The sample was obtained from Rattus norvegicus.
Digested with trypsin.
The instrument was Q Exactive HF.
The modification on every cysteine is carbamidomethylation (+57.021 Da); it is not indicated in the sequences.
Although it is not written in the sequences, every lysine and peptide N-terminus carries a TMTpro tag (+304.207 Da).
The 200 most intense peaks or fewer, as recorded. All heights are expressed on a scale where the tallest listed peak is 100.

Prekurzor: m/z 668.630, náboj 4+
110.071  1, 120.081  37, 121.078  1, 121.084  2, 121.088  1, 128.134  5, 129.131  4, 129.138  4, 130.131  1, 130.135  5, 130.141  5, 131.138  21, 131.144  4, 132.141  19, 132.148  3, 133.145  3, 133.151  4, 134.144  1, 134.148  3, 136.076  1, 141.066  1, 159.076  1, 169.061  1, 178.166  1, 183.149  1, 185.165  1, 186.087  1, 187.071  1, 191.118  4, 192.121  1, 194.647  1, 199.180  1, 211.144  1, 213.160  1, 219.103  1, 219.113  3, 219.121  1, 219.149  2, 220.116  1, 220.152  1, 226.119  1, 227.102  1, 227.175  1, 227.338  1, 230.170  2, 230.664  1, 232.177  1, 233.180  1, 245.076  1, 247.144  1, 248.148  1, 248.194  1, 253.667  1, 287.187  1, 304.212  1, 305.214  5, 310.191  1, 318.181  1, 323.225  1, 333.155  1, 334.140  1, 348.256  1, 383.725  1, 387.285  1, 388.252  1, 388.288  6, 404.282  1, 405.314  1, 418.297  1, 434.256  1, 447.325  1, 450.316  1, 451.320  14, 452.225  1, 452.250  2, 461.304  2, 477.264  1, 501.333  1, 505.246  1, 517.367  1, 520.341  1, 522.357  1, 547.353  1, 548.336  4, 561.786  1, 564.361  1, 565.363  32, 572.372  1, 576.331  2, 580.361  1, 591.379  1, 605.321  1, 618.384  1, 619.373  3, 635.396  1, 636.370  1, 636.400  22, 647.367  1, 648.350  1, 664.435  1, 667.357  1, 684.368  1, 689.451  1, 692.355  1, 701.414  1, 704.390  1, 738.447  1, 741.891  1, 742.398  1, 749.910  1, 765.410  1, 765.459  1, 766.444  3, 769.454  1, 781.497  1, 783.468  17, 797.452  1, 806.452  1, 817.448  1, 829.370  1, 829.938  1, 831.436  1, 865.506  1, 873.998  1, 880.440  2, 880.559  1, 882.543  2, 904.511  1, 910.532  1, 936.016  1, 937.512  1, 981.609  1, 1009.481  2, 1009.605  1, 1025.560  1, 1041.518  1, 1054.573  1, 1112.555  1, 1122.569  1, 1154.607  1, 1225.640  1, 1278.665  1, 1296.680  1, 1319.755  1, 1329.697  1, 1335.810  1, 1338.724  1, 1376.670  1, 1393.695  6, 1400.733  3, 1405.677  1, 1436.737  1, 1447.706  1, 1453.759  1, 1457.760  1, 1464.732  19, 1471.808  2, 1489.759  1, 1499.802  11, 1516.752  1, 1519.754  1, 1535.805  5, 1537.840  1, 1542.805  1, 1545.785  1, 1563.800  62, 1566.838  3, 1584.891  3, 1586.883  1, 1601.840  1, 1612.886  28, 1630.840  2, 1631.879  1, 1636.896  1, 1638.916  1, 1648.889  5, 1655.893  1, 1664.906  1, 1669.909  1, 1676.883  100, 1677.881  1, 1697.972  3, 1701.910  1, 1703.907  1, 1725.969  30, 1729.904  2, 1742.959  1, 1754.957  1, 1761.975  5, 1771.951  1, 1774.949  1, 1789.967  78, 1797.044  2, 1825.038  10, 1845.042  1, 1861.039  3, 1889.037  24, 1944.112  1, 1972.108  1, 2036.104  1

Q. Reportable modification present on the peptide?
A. Yes - oxidation on M1.

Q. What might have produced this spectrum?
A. M(ox)LAEDELRDAVLLVFANK - 0.99

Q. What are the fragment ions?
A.
451.32 → y(1)
565.36 → y(2)
636.40 → y(3)
783.47 → y(4)
882.54 → y(5)
452.25 → b(1)
636.37 → b(3)
765.41 → b(4)
880.44 → b(5)
1009.48 → b(6)
1122.57 → b(7)
1278.67 → b(8)
1393.70 → b(9)
1464.73 → b(10)
1563.80 → b(11)
1676.88 → b(12)
1789.97 → b(13)
1889.04 → b(14)
2036.10 → b(15)
547.35 → y(2)-H2O
548.34 → y(2)-NH3
619.37 → y(3)-NH3
310.19 → y(3)-NH3^2
765.46 → y(4)-H2O
766.44 → y(4)-NH3
383.73 → y(4)-NH3^2
865.51 → y(5)-NH3
501.33 → b(2)-CH4SO
572.37 → b(3)-CH4SO
701.41 → b(4)-CH4SO
1329.70 → b(9)-CH4SO
1376.67 → b(9)-NH3
1400.73 → b(10)-CH4SO
1447.71 → b(10)-NH3
1499.80 → b(11)-CH4SO
1545.79 → b(11)-H2O
1612.89 → b(12)-CH4SO
829.94 → b(12)-H2O^2
1725.97 → b(13)-CH4SO
1771.95 → b(13)-H2O
1825.04 → b(14)-CH4SO
936.02 → b(14)-H2O^2
1972.11 → b(15)-CH4SO
1436.74 → a(10)
1535.81 → a(11)
1648.89 → a(12)
1761.98 → a(13)
1861.04 → a(14)
159.08 → int. DA-CO
185.17 → int. VL-CO
186.09 → int. AN
187.07 → int. DA
191.12 → int. FA-CO
199.18 → int. LL-CO
213.16 → int. VL
219.11 → int. FA
219.15 → int. VF-CO
227.18 → int. LL
245.08 → int. ED
247.14 → int. VF
318.18 → int. VFA
333.16 → int. FAN
120.08 → imm(F)
305.21 → tag ion
128.13 → reporter ion
129.13 → reporter ion
129.14 → reporter ion
130.13 → reporter ion
130.14 → reporter ion
130.14 → reporter ion
131.14 → reporter ion
131.14 → reporter ion
132.14 → reporter ion
132.15 → reporter ion
133.15 → reporter ion
133.15 → reporter ion
134.14 → reporter ion
134.15 → reporter ion
121.08 → imm(F) iso1
192.12 → int. FA-CO iso1
220.12 → int. FA iso1
220.15 → int. VF-CO iso1
248.15 → int. VF iso1
1677.88 → b(12) iso1

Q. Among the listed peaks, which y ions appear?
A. y1, y2, y3, y4 and y5.

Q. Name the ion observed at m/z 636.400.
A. The peak at m/z 636.400 belongs to y(3), i.e. the last 3 residues (ANK), charge 1+.

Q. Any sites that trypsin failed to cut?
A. 1, after R8.